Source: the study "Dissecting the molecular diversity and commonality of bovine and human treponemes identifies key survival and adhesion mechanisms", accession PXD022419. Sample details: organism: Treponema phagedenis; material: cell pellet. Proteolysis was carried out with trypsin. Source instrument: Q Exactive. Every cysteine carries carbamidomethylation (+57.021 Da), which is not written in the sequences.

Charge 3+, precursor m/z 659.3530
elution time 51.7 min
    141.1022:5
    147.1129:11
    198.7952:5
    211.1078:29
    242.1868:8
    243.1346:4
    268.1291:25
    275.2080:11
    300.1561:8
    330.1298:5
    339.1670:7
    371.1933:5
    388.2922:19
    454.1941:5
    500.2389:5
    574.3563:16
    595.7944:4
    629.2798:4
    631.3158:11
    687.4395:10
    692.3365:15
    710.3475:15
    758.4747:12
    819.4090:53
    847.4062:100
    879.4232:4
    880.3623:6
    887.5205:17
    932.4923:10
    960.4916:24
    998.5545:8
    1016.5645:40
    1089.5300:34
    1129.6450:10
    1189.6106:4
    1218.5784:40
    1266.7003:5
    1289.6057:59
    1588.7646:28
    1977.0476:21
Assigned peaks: 147.1129 y1, 275.2080 y2, 388.2922 y3, 574.3563 y5, 687.4395 y6, 758.4747 y7, 887.5205 y8, 1016.5645 y9, 1129.6450 y10, 1266.7003 y11, 211.1078 b2, 268.1291 b3, 339.1670 b4, 454.1941 b5, 710.3475 b7, 847.4062 b8, 960.4916 b9, 1089.5300 b10, 1218.5784 b11, 1289.6057 b12, 1588.7646 b15, 998.5545 y9-H2O, 692.3365 b7-H2O, 819.4090 a8, 932.4923 a9, 242.1868 int(LK), 243.1346 int(IE), 300.1561 int(IAD), 330.1298 int(EEA), 371.1933 int(AIAD)
Possible sequences:
  IN[Ammonia-loss]GADKQHIEEAIADLKK [0.75]
  other [0.25]
Measured neutral mass: 1975.037 Da